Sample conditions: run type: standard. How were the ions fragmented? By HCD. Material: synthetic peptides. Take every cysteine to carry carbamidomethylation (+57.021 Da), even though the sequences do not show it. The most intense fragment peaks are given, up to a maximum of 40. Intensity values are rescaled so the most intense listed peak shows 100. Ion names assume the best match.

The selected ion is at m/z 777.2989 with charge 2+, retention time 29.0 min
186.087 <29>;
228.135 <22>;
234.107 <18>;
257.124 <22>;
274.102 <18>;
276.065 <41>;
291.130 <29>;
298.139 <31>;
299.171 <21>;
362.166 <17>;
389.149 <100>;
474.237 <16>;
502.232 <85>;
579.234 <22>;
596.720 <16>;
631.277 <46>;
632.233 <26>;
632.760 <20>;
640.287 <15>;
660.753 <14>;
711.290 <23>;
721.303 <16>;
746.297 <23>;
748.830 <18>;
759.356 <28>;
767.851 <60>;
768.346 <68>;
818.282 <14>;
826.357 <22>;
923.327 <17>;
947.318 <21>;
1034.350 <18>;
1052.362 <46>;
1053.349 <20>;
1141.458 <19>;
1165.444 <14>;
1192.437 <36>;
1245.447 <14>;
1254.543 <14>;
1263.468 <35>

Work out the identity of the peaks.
[(186.087, "int(GQ)"), (234.107, "y2"), (257.124, "int(AGQ)"), (274.102, "y3-NH3"), (276.065, "b2"), (291.130, "y3"), (362.166, "y4"), (389.149, "b3"), (474.237, "a4"), (502.232, "b4"), (631.277, "b5"), (746.297, "b6"), (923.327, "y9"), (1034.350, "y10-H2O"), (1052.362, "y10"), (1165.444, "y11"), (1192.437, "b10"), (1245.447, "b11-H2O"), (1263.468, "b11")]

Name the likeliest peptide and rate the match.
DCLIEDSDDEAGQS - very high, 99%

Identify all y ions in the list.
y2, y3, y4, y9, y10 and y11.